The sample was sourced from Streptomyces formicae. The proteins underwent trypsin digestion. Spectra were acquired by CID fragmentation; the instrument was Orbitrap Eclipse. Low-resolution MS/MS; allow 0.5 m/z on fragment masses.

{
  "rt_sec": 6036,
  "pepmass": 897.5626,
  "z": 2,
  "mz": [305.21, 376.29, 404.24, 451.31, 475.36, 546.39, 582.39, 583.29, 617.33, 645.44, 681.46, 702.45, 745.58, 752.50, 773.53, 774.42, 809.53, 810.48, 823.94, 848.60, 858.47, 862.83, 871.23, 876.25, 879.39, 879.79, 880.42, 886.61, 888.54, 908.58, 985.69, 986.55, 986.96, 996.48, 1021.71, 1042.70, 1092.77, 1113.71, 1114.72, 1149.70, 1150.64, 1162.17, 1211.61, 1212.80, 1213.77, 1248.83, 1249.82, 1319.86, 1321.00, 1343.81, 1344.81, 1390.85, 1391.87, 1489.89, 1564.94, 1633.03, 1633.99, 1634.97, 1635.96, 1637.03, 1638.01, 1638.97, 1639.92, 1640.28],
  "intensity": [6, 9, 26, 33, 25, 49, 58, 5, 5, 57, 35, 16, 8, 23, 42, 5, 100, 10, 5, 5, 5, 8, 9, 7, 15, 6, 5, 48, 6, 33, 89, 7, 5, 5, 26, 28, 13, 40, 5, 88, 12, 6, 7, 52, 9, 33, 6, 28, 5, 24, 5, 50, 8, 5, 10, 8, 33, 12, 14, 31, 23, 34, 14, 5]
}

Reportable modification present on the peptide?
Yep: a TMTpro tag on the N-terminus and a TMTpro tag on K13.

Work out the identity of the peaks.
y1 +K(tmtpro) at 451.31, y2 +M at 582.39, y3 +V at 681.46, y4 +A at 752.50, y5 +G at 809.53, y6 +V at 908.58, y7 +L at 1021.71, y8 +A at 1092.77, y9 +G at 1149.70, y10 +V at 1248.83, y11 +A at 1319.86, y12 +A at 1390.85, b1 +(tmtpro)-V at 404.24, b2 +A at 475.36, b3 +A at 546.39, b4 +V at 645.44, b5 +G at 702.45, b6 +A at 773.53, b7 +L at 886.61, b8 +V at 985.69, b9 +G at 1042.70, b10 +A at 1113.71, b11 +V at 1212.80, b12 +M at 1343.81, a1 at 376.29, a4 at 617.33, a6 at 745.58, precursor-H2O^2 at 888.54, y2 13C at 583.29, b6 13C at 774.42, y5 13C at 810.48, b8 13C at 986.55, b10 13C at 1114.72, y9 13C at 1150.64, b11 13C at 1213.77, y10 13C at 1249.82, y11 13C at 1321.00, b12 13C at 1344.81, y12 13C at 1391.87

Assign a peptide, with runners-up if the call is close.
- (tmtpro)-VAAVGALVGAVMK(tmtpro) [confident, 99%]